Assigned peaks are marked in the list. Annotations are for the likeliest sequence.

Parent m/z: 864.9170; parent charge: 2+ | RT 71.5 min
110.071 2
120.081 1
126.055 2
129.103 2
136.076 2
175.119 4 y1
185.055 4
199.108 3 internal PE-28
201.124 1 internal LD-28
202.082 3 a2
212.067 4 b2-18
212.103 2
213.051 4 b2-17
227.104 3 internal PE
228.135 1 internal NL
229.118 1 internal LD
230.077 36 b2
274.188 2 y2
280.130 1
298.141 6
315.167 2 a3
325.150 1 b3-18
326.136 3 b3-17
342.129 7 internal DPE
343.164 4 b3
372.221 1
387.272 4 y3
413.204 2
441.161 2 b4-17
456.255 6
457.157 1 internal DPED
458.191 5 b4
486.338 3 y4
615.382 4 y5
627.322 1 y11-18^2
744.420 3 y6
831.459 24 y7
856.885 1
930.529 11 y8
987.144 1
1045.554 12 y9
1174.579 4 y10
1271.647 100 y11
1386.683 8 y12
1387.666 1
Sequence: DNLDPEDVSEEVIVR
P(correct): 0.99
Modifications: none
Precursor error: -1.1 ppm
Matched intensity: 89%
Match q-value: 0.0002
Protein match: GH12158p (anon-WO0140519.42, Q9VFT7)
Residues: 501-515
Neutral mass: 1727.819 Da
Order taken from the database: D1-N2

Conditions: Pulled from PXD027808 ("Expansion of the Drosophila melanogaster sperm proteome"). This sample is of Drosophila melanogaster origin. Proteomic analysis of sperm isolated from seminal vesicles of Drosophila melanogaster males to expand the sperm proteome. Sperm came from 7-day-old virgin and mated males, about 300 males pooled per replicate, with two biological replicates per condition planned. Peptides were produced with trypsin as the protease. The peptides were measured on Q Exactive.